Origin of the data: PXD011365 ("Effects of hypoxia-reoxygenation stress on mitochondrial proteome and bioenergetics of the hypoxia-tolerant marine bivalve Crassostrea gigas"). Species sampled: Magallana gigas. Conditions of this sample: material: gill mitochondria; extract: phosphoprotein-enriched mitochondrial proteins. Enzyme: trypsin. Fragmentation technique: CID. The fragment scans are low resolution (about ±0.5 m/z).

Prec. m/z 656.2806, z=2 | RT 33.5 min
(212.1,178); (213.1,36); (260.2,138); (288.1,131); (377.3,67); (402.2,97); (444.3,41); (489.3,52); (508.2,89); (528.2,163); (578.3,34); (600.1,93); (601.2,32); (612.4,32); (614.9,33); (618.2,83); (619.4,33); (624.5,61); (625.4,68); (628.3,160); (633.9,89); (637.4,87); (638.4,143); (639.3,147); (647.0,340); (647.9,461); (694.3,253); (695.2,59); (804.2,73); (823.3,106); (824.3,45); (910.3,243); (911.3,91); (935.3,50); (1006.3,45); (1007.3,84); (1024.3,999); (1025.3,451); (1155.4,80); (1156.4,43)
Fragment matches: y3 +TEK at 377.3, y4 +M at 508.2, y5 +E at 637.4, y6 +G at 694.3, y7 +E at 823.3, y8 +S at 910.3, y9 +N at 1024.3, y10 +M at 1155.4, y10^2+ at 578.3, b2 +(cam)-VM at 288.1, b3 +N at 402.2, b4 +S at 489.3, b5 +E at 618.2, b7 +GE at 804.2, b8 +M at 935.3, y9-H2O at 1006.3, y9-NH3 at 1007.3, b5-H2O at 600.1, a2 at 260.2, prec-H2O^2+ at 647.0, b5 M+1 at 619.4, y6 M+1 at 695.2, y7 M+1 at 824.3, y8 M+1 at 911.3, y9 M+1 at 1025.3, y10 M+1 at 1156.4
Possible peptides:
#1 (cam)-VMNSEGEMTEK (medium)
Observed mass: 1310.547 Da